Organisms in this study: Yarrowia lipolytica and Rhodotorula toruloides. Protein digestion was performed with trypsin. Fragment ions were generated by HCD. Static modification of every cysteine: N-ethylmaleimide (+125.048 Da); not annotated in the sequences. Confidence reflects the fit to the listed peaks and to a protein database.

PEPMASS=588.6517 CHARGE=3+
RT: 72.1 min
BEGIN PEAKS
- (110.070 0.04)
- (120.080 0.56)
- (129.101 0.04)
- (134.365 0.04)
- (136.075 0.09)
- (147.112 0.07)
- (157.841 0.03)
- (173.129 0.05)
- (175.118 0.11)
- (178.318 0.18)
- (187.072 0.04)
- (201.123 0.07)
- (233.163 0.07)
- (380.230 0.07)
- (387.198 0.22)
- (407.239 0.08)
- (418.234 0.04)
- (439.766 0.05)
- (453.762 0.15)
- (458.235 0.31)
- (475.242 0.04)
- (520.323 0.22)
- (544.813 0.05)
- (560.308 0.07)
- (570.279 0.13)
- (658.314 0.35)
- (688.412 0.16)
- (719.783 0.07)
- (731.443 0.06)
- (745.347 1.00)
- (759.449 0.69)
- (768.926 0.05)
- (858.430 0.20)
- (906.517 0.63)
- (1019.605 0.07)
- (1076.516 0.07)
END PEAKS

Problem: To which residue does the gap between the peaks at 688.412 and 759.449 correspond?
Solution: The step is 71.037; alanine (A) has residue mass 71.037 and matches it.

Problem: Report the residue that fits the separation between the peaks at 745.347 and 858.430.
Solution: The separation is 113.083, consistent with leucine or isoleucine (L/I) at residue mass 113.084.

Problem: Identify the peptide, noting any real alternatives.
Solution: VHGIIPAAFLSAEAPDR
Probability correct: 99%

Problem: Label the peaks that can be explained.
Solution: 175.118 = y1, 387.198 = y3, 458.235 = y4, 658.314 = y6, 745.347 = y7, 858.430 = y8, 407.239 = b4, 520.323 = b5, 688.412 = b7, 759.449 = b8, 380.230 = b8^2+, 906.517 = b9, 453.762 = b9^2+, 1019.605 = b10, 544.813 = b11-H2O^2+, 173.129 = LS-CO internal, 201.123 = LS internal, 110.070 = Imm-H, 120.080 = Imm-F

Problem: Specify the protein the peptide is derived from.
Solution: Uncharacterized protein (AAT19DRAFT_9753, A0A2T0A0T6, Rhodotorula toruloides), residues 71 to 87; it is shared, with other genes numbering 2.

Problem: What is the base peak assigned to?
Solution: m/z 745.347 is due to y7, that is, the last 7 residues (SAEAPDR), charge 1+.

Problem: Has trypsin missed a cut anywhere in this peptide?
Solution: Count: 0.